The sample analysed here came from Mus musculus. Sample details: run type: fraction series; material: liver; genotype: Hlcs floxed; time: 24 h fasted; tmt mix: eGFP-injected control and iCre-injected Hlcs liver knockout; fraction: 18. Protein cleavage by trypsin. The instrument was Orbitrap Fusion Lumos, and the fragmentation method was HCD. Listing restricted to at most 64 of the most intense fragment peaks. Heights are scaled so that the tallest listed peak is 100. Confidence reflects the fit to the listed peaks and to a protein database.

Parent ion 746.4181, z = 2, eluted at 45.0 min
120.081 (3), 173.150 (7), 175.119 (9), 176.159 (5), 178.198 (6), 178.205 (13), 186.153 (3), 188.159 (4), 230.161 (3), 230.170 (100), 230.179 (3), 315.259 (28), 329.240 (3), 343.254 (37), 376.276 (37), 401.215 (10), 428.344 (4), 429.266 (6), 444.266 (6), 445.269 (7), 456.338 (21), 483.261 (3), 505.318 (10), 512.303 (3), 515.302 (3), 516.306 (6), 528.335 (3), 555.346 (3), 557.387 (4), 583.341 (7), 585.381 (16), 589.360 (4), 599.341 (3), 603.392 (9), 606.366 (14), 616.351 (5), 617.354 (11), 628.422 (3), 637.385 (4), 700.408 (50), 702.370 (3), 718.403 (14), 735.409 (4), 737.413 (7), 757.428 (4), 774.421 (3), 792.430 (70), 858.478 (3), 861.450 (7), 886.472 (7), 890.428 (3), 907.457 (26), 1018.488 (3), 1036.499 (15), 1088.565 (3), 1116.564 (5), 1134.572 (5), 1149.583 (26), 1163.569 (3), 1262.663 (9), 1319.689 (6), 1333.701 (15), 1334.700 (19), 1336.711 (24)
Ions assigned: 120.08 immonium F, 175.12 y1, 230.17 intact tag, 315.26 a1, 343.25 b1, 428.34 a2, 456.34 b2, 516.31 y4, 557.39 a3, 585.38 b3, 700.41 b4, 737.41 precursor-H2O²⁺, 774.42 y6-H2O, 792.43 y6, 890.43 y7-NH3, 907.46 y7, 1018.49 y8-H2O, 1036.50 y8, 1149.58 y9
Possible sequences:
- (+229.16)-LLEDEFIIDR | very high
Elemental formula: C65[13C]4H111N14[15N]O21
Explained intensity: 57%
Bonds covered: 6 of 9
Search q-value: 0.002
Order not fixed by the main ion series: E5-F6, I7-D9